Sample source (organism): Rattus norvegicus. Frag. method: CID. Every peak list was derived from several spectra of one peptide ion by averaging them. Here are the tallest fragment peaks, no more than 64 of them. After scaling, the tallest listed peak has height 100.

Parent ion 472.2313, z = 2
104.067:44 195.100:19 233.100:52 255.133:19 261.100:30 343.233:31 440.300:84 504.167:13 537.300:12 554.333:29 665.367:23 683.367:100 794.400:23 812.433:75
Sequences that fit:
  MEENPPVK - 99%
PTMs: none
Molecular formula: C40H66N10O14S
Calculated mass: 942.4481 Da
Intensity explained: 85%
Protein match: Versican core protein (Fragments) (Vcan, Q9ERB4)
Order not shown by the fragments: P6-K8
Ion assignments: {"y3": 343.233, "y4": 440.300, "y5": 554.333, "y6": 683.367, "y7": 812.433, "b2": 261.100, "b4": 504.167, "y5-NH3": 537.300, "y6-H2O": 665.367, "y7-H2O": 794.400, "a2": 233.100}